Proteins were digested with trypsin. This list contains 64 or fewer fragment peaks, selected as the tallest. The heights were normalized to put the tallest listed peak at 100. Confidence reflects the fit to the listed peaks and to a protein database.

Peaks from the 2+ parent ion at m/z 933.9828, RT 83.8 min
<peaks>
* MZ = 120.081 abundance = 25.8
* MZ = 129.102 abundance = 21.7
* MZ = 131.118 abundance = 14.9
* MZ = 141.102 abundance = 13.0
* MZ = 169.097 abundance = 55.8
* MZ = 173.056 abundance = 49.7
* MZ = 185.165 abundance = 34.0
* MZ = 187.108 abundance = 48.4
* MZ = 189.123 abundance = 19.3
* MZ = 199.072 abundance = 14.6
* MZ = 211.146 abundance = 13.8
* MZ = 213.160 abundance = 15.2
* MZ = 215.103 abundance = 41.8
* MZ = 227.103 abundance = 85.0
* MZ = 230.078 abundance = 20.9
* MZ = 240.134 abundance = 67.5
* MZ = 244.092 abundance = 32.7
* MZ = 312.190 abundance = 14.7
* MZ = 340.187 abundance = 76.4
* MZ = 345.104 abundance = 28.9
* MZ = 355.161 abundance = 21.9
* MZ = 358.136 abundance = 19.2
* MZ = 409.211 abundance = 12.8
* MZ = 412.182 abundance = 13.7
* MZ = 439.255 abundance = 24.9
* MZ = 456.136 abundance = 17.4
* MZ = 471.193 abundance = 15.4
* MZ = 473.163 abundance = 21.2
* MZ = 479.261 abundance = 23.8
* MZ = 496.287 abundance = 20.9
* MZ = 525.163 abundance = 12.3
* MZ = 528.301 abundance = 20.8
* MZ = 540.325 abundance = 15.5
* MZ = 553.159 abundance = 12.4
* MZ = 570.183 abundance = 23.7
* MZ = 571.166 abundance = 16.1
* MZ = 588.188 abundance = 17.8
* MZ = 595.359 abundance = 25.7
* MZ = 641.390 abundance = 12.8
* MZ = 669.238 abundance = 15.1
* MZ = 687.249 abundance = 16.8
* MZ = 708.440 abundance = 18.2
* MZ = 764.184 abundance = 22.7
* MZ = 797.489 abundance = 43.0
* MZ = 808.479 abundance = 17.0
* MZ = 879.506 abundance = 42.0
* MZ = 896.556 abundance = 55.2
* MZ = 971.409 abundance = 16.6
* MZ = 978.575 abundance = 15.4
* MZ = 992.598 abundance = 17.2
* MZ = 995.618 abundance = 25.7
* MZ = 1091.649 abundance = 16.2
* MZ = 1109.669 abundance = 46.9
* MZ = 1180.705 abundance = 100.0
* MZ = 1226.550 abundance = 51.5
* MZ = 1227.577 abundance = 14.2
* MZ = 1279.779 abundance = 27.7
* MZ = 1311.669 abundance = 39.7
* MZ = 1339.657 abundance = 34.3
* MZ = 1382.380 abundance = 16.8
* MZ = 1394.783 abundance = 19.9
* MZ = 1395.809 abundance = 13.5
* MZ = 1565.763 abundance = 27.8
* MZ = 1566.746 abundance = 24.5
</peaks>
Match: DGANDDVANAVVRLPEIV (likely, 65%); else DGANDDVANVAVRLPEIV (unlikely, 25%)
These differ by one swap of neighbours.
Measured neutral mass: 1865.951 Da
Assignments for the leading candidate: 173.06 -> b2 | 213.16 -> y2-H2O | 244.09 -> b3 | 340.19 -> int LPE | 345.10 -> int NDD | 358.14 -> b4 | 439.26 -> y4-H2O | 456.14 -> b5-NH3 | 473.16 -> b5 | 496.29 -> int RLPE | 570.18 -> b6-H2O | 571.17 -> b6-NH3 | 588.19 -> b6 | 669.24 -> b7-H2O | 687.25 -> b7 | 708.44 -> y6-H2O | 995.62 -> y9 | 1091.65 -> y10-H2O | 1109.67 -> y10 | 1180.71 -> y11 | 1279.78 -> y12 | 1394.78 -> y13